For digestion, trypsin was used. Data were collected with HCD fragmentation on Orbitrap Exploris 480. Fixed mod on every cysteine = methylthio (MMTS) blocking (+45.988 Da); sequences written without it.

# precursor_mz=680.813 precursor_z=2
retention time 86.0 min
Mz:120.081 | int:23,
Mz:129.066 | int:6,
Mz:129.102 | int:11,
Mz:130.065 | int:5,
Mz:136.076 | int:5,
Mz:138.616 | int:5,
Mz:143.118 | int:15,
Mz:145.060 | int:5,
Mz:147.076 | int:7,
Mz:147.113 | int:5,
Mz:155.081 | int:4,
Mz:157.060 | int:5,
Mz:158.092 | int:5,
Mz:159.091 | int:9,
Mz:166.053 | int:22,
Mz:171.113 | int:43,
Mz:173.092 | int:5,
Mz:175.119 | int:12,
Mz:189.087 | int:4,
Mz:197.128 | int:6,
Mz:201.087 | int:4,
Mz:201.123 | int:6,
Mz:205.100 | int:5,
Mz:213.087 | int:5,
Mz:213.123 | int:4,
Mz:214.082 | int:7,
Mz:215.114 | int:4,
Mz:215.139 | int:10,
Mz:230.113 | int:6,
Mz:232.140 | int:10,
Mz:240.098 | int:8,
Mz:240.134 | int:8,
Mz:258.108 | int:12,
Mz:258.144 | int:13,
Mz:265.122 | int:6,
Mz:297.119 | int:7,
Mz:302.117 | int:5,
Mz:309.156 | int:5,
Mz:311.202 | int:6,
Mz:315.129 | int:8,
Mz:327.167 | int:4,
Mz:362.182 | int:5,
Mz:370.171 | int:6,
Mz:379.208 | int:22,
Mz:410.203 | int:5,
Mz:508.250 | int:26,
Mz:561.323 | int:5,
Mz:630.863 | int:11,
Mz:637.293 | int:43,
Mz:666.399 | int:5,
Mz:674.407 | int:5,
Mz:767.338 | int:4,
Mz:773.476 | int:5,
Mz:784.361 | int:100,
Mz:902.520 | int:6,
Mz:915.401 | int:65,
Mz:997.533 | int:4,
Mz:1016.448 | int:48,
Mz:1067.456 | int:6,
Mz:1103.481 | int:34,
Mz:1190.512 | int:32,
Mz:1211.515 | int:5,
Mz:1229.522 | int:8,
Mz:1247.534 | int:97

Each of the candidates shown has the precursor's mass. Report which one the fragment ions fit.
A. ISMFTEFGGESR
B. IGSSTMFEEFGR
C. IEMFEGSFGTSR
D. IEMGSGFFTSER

B. Matching b and y ions: 3 for A, 13 for B, 2 for C and 2 for D.

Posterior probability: 99%
Interpreted peaks: imm(F) = 120.081, a2 = 143.118, int GS = 145.060, y1-NH3 = 158.092, b2 = 171.113, y1 = 175.119, int ST = 189.087, y2-NH3 = 215.114, y2 = 232.140, b3-H2O = 240.134, b3 = 258.144, b4-H2O = 327.167, y3-NH3 = 362.182, y3 = 379.208, y4 = 508.250, y5 = 637.293, y6-NH3 = 767.338, y6 = 784.361, y7 = 915.401, y8 = 1016.448, y9 = 1103.481, y10 = 1190.512, y11-H2O = 1229.522, y11 = 1247.534
Probable co-eluting peptide: EAEQEVLSDLVK [z=2] - y1 = 147.113, b2 = 201.087, y5 = 561.323, y6 = 674.407, y7 = 773.476, y8 = 902.520